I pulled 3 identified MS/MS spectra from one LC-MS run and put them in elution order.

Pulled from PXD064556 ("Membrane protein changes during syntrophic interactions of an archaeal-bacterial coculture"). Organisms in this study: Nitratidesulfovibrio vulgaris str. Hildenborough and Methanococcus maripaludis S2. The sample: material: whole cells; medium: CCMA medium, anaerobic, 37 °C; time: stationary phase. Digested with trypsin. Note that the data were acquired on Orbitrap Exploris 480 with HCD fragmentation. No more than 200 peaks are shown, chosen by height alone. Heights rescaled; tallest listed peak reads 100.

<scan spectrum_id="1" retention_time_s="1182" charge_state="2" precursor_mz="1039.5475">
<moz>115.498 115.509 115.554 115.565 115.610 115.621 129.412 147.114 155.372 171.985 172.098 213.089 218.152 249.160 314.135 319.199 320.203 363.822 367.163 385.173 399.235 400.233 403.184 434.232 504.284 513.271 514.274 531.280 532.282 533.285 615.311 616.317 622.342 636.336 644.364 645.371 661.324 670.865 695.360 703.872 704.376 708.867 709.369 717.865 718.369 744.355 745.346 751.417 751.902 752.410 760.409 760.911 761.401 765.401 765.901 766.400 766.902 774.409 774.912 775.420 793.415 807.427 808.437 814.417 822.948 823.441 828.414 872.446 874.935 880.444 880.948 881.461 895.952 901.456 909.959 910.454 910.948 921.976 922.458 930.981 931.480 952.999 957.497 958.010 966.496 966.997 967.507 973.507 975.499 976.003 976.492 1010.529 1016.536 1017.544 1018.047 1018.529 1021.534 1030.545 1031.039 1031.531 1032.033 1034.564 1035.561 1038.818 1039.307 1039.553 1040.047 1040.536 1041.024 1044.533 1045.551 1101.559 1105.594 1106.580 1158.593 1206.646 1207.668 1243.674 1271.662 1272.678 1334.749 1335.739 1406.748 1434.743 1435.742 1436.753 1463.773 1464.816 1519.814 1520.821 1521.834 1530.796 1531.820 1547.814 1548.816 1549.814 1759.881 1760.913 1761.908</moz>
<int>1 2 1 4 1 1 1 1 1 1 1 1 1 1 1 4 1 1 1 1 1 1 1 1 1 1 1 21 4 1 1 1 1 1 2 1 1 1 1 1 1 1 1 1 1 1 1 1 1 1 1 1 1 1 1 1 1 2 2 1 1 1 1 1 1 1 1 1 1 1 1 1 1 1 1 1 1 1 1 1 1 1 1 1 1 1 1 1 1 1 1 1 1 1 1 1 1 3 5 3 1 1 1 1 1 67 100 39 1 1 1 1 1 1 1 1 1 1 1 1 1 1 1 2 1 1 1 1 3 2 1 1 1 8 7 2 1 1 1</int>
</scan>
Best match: RLESEEKTAGGLYIPDTAK, 99%
Calculated monoisotopic mass: 2077.0691 Da
Precursor mass error: +5.4 ppm
Fragment matches: 147.114: y1; 213.089: int. PD; 218.152: y2; 314.135: int. PDT; 319.199: y3; 320.203: y3 isotope; 385.173: int. PDTA; 399.235: b3; 434.232: y4; 513.271: y5-18; 514.274: y5-18 isotope; 531.280: y5; 532.282: y5 isotope; 533.285: y5 2nd isotope; 615.311: b5; 616.317: b5 isotope; 636.336: b12(2+); 644.364: y6; 645.371: y6 isotope; 708.867: b13-18(2+); 709.369: b13-18(2+) isotope; 717.865: b13(2+); 718.369: b13(2+) isotope; 744.355: b6; 765.401: b14-18(2+); 765.901: b14-18(2+) isotope; 766.400: b14-18(2+) 2nd isotope; 766.902: b14-18(2+) 3rd isotope; 774.409: b14(2+); 774.912: b14(2+) isotope; 775.420: b14(2+) 2nd isotope; 807.427: y7; 808.437: y7 isotope; 814.417: b15-17(2+); 822.948: b15(2+); 872.446: b7; 880.444: b16(2+); 880.948: b16(2+) isotope; 895.952: y17-18(2+); 921.976: b17-18(2+); 922.458: b17-17(2+); 930.981: b17(2+); 931.480: b17(2+) isotope; 952.999: y18-17(2+); 957.497: b18-18(2+); 966.496: b18(2+); 966.997: b18(2+) isotope; 967.507: b18(2+) 2nd isotope; 973.507: b8; 1016.536: y10-18; 1017.544: y10-17; 1030.545: prec-18(2+); 1031.039: prec-17(2+); 1034.564: y10; 1035.561: y10 isotope; 1039.553: prec(2+); 1040.047: prec(2+) isotope; 1044.533: b9; 1101.559: b10; 1105.594: y11; 1158.593: b11; 1206.646: y12; 1243.674: a12; 1271.662: b12; 1334.749: y13; 1434.743: b13; 1435.742: b13 isotope; 1436.753: b13 2nd isotope; 1463.773: y14; 1519.814: a14; 1520.821: a14 isotope; 1521.834: a14 2nd isotope; 1530.796: b14-17; 1547.814: b14; 1548.816: b14 isotope; 1549.814: b14 2nd isotope; 1759.881: b16

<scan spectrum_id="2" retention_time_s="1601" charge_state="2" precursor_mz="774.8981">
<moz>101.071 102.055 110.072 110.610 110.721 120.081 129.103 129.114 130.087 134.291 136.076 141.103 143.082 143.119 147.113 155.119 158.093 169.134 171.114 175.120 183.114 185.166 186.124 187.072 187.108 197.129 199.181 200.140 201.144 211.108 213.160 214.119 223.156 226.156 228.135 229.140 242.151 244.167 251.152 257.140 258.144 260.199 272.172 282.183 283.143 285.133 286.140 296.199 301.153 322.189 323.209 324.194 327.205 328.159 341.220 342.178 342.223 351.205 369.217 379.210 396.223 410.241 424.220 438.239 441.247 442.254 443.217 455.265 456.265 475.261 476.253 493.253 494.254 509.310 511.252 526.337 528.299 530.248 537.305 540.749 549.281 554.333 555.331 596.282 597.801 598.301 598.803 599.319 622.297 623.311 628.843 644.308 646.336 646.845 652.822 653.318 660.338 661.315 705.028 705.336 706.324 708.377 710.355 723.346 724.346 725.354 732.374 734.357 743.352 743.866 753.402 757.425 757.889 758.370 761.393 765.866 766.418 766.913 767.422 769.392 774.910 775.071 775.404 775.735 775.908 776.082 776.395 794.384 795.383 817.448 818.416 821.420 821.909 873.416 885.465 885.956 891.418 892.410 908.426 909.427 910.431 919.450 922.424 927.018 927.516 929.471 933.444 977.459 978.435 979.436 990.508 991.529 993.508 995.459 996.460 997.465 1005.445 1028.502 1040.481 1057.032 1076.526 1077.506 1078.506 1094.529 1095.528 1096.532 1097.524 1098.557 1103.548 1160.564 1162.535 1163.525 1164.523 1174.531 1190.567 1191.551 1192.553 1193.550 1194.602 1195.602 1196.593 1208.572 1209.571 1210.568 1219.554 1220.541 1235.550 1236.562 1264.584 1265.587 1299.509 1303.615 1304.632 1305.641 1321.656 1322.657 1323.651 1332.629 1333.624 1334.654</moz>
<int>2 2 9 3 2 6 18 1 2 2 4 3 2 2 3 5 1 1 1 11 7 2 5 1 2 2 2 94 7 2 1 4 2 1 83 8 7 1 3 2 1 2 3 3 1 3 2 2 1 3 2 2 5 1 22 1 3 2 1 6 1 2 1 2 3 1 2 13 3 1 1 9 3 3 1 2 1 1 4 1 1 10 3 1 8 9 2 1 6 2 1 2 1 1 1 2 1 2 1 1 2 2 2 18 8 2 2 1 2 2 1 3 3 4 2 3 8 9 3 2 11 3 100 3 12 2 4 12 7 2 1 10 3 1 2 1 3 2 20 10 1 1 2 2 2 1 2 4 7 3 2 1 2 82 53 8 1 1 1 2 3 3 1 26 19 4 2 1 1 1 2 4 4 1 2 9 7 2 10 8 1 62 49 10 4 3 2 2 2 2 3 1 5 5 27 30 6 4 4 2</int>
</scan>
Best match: NIINVSNATENGFR, 99%
Calculated monoisotopic mass: 1547.7692 Da
Precursor mass error: +8.0 ppm
Fragment matches: 102.055: E immonium; 120.081: F immonium; 129.114: R immonium; 158.093: y1-17; 175.120: y1; 186.124: int. NV-28; 187.108: int. VS; 200.140: a2; 201.144: a2 isotope; 211.108: b2-17; 214.119: int. NV; 228.135: b2; 229.140: b2 isotope; 283.143: int. NVS-18; 301.153: int. NVS; 322.189: y2; 323.209: b3-18; 324.194: b3-17; 327.205: int. INV; 341.220: b3; 342.223: b3 isotope; 379.210: y3; 438.239: b4-17; 455.265: b4; 456.265: b4 isotope; 493.253: y4; 494.254: y4 isotope; 526.337: a5; 537.305: b5-17; 554.333: b5; 555.331: b5 isotope; 596.282: y11-17(2+); 622.297: y5; 652.822: y12-17(2+); 653.318: y12-17(2+) isotope; 705.336: y6-18; 706.324: y6-17; 723.346: y6; 724.346: y6 isotope; 725.354: y6 2nd isotope; 794.384: y7; 795.383: y7 isotope; 908.426: y8; 909.427: y8 isotope; 910.431: y8 2nd isotope; 978.435: y9-17; 979.436: y9-17 isotope; 995.459: y9; 996.460: y9 isotope; 997.465: y9 2nd isotope; 1076.526: y10-18; 1077.506: y10-17; 1078.506: y10-17 isotope; 1094.529: y10; 1095.528: y10 isotope; 1096.532: y10 2nd isotope; 1190.567: y11-18; 1191.551: y11-17; 1192.553: y11-17 isotope; 1193.550: y11-17 2nd isotope; 1208.572: y11; 1209.571: y11 isotope; 1210.568: y11 2nd isotope; 1304.632: y12-17; 1305.641: y12-17 isotope; 1321.656: y12; 1322.657: y12 isotope; 1323.651: y12 2nd isotope

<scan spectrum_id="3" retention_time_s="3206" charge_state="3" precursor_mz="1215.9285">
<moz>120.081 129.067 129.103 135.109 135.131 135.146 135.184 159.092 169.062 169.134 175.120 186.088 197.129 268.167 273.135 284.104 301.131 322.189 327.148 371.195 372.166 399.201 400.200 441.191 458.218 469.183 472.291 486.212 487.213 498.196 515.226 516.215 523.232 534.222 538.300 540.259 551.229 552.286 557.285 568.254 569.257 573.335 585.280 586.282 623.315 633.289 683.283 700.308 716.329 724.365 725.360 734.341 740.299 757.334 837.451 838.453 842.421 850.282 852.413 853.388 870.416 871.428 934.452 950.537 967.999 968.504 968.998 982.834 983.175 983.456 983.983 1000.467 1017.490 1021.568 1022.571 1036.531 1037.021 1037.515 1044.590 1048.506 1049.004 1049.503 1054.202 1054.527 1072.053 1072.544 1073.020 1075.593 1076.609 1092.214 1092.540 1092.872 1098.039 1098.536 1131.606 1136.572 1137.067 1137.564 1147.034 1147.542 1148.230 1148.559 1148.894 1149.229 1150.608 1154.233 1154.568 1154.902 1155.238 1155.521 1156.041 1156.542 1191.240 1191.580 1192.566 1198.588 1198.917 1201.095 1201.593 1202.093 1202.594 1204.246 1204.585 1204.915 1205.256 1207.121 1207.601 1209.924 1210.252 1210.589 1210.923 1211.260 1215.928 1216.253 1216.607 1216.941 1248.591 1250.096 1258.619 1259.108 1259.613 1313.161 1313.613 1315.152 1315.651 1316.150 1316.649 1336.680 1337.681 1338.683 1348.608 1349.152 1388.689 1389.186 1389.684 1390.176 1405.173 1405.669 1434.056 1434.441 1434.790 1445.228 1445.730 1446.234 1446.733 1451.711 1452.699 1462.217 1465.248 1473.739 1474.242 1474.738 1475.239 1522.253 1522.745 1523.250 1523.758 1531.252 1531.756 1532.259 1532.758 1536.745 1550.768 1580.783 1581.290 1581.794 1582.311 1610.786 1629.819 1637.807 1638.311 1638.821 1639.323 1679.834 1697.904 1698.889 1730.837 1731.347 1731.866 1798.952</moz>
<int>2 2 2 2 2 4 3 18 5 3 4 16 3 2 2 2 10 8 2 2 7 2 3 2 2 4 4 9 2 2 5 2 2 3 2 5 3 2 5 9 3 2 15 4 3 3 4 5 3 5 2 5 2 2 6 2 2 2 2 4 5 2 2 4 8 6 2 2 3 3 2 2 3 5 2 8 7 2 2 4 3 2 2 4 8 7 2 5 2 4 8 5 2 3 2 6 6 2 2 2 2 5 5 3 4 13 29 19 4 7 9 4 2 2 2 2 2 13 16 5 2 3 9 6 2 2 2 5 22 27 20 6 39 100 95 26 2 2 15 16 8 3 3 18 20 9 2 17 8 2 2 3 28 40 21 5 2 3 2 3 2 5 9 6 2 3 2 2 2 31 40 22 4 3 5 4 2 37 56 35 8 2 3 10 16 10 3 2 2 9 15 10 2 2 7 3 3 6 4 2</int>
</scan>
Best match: GQWNVDGLFLDEEAHRVEVDGEEALLTATEFR, 99%
Calculated monoisotopic mass: 3644.7383 Da
Precursor mass error: +6.9 ppm
Fragment matches: 120.081: F immonium; 159.092: W immonium; 169.062: b2-17; 175.120: y1; 186.088: b2; 273.135: int. WN-28; 301.131: int. WN; 322.189: y2; 372.166: b3; 400.200: int. WNV; 458.218: a4; 469.183: b4-17; 486.212: b4; 487.213: b4 isotope; 515.226: int. WNVD; 552.286: y4; 557.285: a5; 568.254: b5-17; 569.257: b5-17 isotope; 585.280: b5; 586.282: b5 isotope; 623.315: y5; 683.283: b6-17; 700.308: b6; 724.365: y6; 740.299: b7-17; 757.334: b7; 837.451: y7; 838.453: y7 isotope; 842.421: a8; 852.413: b8-18; 853.388: b8-17; 870.416: b8; 934.452: b16(2+); 950.537: y8; 967.999: y17(2+); 968.504: y17(2+) isotope; 968.998: y17(2+) 2nd isotope; 983.983: b17(2+); 1000.467: b9-17; 1017.490: b9; 1021.568: y9; 1022.571: y9 isotope; 1036.531: y18(2+); 1048.506: b18(2+); 1049.004: b18(2+) isotope; 1049.503: b18(2+) 2nd isotope; 1072.053: y19(2+); 1092.214: y29(3+); 1092.540: y29(3+) isotope; 1092.872: y29(3+) 2nd isotope; 1098.039: b19(2+); 1098.536: b19(2+) isotope; 1136.572: y20(2+); 1137.067: y20(2+) isotope; 1137.564: y20(2+) 2nd isotope; 1147.034: b20-17(2+); 1147.542: b20-17(2+) isotope; 1150.608: y10; 1154.233: y30(3+); 1154.568: y30(3+) isotope; 1154.902: y30(3+) 2nd isotope; 1155.238: y30(3+) 3rd isotope; 1192.566: y21-17(2+); 1201.095: y21(2+); 1201.593: y21(2+) isotope; 1202.093: y21(2+) 2nd isotope; 1202.594: y21(2+) 3rd isotope; 1209.924: prec-18(3+); 1210.252: prec-17(3+); 1210.589: prec-17(3+) isotope; 1210.923: prec-17(3+) 2nd isotope; 1211.260: prec-17(3+) 3rd isotope; 1215.928: prec(3+); 1216.253: prec(3+) isotope; 1248.591: b22(2+); 1250.096: y22-17(2+); 1258.619: y22(2+); 1315.152: y23(2+); 1315.651: y23(2+) isotope; 1316.150: y23(2+) 2nd isotope; 1316.649: y23(2+) 3rd isotope; 1336.680: y12; 1337.681: y12 isotope; 1338.683: y12 2nd isotope; 1348.608: b24(2+); 1388.689: y24(2+); 1389.186: y24(2+) isotope; 1389.684: y24(2+) 2nd isotope; 1390.176: y24(2+) 3rd isotope; 1405.173: b25(2+); 1405.669: b25(2+) isotope; 1445.228: y25(2+); 1445.730: y25(2+) isotope; 1446.234: y25(2+) 2nd isotope; 1446.733: y25(2+) 3rd isotope; 1451.711: y13; 1473.739: y26(2+); 1474.242: y26(2+) isotope; 1474.738: y26(2+) 2nd isotope; 1475.239: y26(2+) 3rd isotope; 1522.253: y27-18(2+); 1522.745: y27-18(2+) isotope; 1523.250: y27-18(2+) 2nd isotope; 1523.758: y27-18(2+) 3rd isotope; 1531.252: y27(2+); 1531.756: y27(2+) isotope; 1532.259: y27(2+) 2nd isotope; 1532.758: y27(2+) 3rd isotope; 1550.768: y14; 1580.783: y28(2+); 1581.290: y28(2+) isotope; 1581.794: y28(2+) 2nd isotope; 1637.807: y29(2+); 1638.311: y29(2+) isotope; 1638.821: y29(2+) 2nd isotope; 1639.323: y29(2+) 3rd isotope; 1679.834: y15; 1730.837: y30(2+); 1731.347: y30(2+) isotope